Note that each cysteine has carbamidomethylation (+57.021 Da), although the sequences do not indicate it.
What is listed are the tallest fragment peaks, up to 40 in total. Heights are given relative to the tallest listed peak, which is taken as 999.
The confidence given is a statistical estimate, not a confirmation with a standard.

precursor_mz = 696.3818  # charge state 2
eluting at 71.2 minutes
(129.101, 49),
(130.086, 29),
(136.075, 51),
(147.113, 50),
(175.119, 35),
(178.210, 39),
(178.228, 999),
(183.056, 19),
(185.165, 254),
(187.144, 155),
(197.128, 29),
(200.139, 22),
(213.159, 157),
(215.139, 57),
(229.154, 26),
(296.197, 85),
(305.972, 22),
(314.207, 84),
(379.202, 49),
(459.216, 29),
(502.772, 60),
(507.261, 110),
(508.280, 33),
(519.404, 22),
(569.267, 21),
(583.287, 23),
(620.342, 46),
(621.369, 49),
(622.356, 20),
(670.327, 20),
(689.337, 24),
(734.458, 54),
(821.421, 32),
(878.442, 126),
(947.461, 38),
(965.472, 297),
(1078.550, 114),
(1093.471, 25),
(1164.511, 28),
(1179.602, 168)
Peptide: VITLSGSNLGATMK, very strong, 99%
Modifications: none | Chemical formula: C59H106N16O20S | Calculated mass: 1390.7490 Da | Bonds covered: 9 of 13 | Taxon: Arabidopsis thaliana | Precursor neutral mass: 1390.749 Da | Order not fixed by the main ion series: V1-I2, S7-N8, G10-A11, T12-M13
Matched peaks: y1-H2O 129.101, y1-NH3 130.086, y1 147.113, a2 185.165, internal IT-CO 187.144, internal IT-H2O 197.128, b2 213.159, internal IT 215.139, b3-H2O 296.197, b3 314.207, y3 379.202, y5 507.261, y6 620.342, y8 821.421, y9 878.442, y10-H2O 947.461, y10 965.472, y11 1078.550, y12 1179.602

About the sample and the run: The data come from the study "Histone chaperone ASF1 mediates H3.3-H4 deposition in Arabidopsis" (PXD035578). The biological source of the sample is Arabidopsis thaliana. Proteins were subjected to digestion with trypsin. Fragmentation was done with HCD.